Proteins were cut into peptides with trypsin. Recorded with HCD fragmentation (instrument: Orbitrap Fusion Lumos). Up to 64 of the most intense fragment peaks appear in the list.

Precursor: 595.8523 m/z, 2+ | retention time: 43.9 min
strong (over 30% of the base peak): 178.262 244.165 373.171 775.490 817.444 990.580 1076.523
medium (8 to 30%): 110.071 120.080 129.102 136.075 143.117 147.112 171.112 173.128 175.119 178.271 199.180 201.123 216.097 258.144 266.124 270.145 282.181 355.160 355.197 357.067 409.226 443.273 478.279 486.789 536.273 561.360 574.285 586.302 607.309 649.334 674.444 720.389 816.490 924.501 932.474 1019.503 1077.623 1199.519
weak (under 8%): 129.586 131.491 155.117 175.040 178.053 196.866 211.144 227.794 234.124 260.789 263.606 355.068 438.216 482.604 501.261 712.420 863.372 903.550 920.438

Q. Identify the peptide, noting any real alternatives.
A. LSSQTITTIVK
Reliability: almost certain, 99%

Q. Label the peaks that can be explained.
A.
m/z 129.102: y(1)-H2O
m/z 147.112: y(1)
m/z 173.128: a(2)
m/z 201.123: b(2)
m/z 270.145: b(3)-H2O
m/z 443.273: y(8)-H2O++
m/z 486.789: y(9)-H2O++
m/z 561.360: y(5)
m/z 674.444: y(6)
m/z 775.490: y(7)
m/z 903.550: y(8)
m/z 990.580: y(9)
m/z 1077.623: y(10)

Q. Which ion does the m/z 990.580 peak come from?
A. The signal at m/z 990.580 corresponds to y(9), namely the last 9 residues (SQTITTIVK), charge 1+.